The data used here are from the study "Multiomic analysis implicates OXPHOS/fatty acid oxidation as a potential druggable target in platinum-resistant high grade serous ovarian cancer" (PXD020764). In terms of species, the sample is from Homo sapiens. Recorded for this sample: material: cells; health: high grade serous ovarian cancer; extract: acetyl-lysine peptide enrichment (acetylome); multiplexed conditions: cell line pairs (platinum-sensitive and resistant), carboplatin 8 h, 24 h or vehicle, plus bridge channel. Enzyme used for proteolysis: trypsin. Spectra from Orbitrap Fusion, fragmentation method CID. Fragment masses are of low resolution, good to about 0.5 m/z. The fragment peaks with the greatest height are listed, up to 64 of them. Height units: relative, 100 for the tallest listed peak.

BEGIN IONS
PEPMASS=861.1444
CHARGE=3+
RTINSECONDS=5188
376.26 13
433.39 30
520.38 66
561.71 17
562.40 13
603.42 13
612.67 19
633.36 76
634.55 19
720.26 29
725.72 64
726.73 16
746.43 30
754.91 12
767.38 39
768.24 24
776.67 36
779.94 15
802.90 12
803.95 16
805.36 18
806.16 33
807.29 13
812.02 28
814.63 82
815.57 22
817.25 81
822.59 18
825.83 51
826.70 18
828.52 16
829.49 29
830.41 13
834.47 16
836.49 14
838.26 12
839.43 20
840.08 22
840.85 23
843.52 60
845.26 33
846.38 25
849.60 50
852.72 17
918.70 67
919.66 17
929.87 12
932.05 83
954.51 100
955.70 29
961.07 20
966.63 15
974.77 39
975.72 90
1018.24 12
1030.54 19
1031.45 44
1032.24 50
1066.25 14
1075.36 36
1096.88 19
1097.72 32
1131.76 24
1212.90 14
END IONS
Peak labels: 954.51 = b7; 814.63 = y14^2; 817.25 = b6 or b14-H2O^2; 633.36 = y4; 918.70 = b16^2; 520.38 = y3; 725.72 = b12^2; 825.83 = b14^2; 1031.45 = b18^2; 974.77 = b17^2; 776.67 = b13^2; 1075.36 = b19^2; 1097.72 = y19^2; 746.43 = y5; 433.39 = y2; 955.70 = b7 isotope; 720.26 = b5; 1131.76 = y9; 1030.54 = y8; 634.55 = y4 isotope; 612.67 = b10^2 or b16^3; 561.71 = b9^2; 1066.25 = b19-H2O^2; 376.26 = y1; 603.42 = b10-H2O^2
First choice: [+229.1629]-TGNSMPHPATGK[+42.0106]TVANLLSGK[+229.1629] (99%)
PTMs: a TMT 6/10/11-plex tag on the N-terminus, acetylation on K12 and a TMT 6/10/11-plex tag on K21 | Chemical formula: C106[13C]8H191N29[15N]2O34S | Calculated monoisotopic mass: 2580.4100 Da | Matched intensity: 51% | Bond coverage: 12 of 20 | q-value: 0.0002 | Source protein: Treacle protein (TCOF1, Q13428) | Position in protein: 135-155 | Organism: Homo sapiens | Observed mass: 2580.411 Da